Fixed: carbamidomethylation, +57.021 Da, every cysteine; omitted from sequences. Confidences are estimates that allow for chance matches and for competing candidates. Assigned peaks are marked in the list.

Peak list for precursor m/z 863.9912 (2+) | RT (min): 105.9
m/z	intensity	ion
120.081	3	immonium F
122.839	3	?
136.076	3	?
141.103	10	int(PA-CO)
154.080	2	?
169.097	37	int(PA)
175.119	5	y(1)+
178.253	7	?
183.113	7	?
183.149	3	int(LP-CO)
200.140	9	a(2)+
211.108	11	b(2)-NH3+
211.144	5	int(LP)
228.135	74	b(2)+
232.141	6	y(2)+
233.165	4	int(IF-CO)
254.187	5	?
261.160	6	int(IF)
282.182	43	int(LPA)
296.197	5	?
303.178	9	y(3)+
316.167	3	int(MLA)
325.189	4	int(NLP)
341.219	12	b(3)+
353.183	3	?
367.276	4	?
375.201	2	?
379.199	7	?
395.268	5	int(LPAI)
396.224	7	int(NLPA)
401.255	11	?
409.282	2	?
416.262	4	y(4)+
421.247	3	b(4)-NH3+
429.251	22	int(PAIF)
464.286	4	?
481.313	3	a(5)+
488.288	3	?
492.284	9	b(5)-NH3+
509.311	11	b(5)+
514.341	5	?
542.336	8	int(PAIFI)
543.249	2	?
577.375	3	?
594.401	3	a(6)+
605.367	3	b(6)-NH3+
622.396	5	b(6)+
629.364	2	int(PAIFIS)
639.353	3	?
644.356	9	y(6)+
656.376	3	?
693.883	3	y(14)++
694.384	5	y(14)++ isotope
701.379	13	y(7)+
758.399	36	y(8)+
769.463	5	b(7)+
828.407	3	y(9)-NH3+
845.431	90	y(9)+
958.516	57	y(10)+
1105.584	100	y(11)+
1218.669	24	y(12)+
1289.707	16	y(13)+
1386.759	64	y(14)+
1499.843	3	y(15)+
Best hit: LNLPAIFISGGPMLAGR
Estimated probability: 99%
Elemental formula: C79H131N21O20S
Error: +4.5 ppm
Bonds covered: 14 of 16
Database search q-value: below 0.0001
Stretches of unproven order: L1-N2, P12-M13

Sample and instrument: Source species: Moorella thermoacetica ATCC 39073. Sample conditions: strain: ATCC 39073. Digestion: trypsin. MS/MS on Orbitrap Fusion Lumos, fragmentation by HCD.